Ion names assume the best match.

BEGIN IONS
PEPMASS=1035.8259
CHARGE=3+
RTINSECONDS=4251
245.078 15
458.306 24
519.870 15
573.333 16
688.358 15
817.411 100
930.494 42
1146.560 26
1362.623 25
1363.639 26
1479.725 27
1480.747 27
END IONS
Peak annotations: 458.306 -> y4; 573.333 -> y5 +D; 688.358 -> y6 +D; 817.411 -> y7 +E; 930.494 -> y8 +I; 1146.560 -> y10 +SE; 1362.623 -> y12 +SE; 245.078 -> b2 +ED; 1479.725 -> b14
Interpretation: EDISSLILDHDLGAYTSESEIEDDAIVR 90%
Mods: none
Molecular formula: C132H209N33O53
Theoretical neutral mass: 3104.4673 Da
Precursor error: -3.7 ppm
Bond coverage: 9 of 27
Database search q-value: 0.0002
Residues whose order the peaks leave open: E1-D2, I3-A14, Y15-T16, S17-E18, S19-E20, A25-R28

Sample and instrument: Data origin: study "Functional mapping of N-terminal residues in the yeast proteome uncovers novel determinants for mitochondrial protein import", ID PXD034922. The sample was taken from Saccharomyces cerevisiae. The study tests whether N-terminal acetyltransferases NatA, NatB and NatC bind translating ribosomes that make specific sets of proteins, especially mitochondrial precursors for NatC. Protein A-tagged catalytic subunits (Ard1p, Nat3p, Mak3p) were immunoprecipitated by selective translating ribosome affinity purification, with an untagged strain as control. Co-purified proteins were identified by label-free LC-MS/MS in two independent experiments. Sample conditions: strain: BY4741; material: cells; genotype: ARD1-protein A tagged; treatment: bait Ard1p (NatA); extract: IgG affinity purification of translating ribosomes (sel-TRAP). Enzyme used for proteolysis: trypsin. MS2 spectra: HCD, acquired on Q Exactive.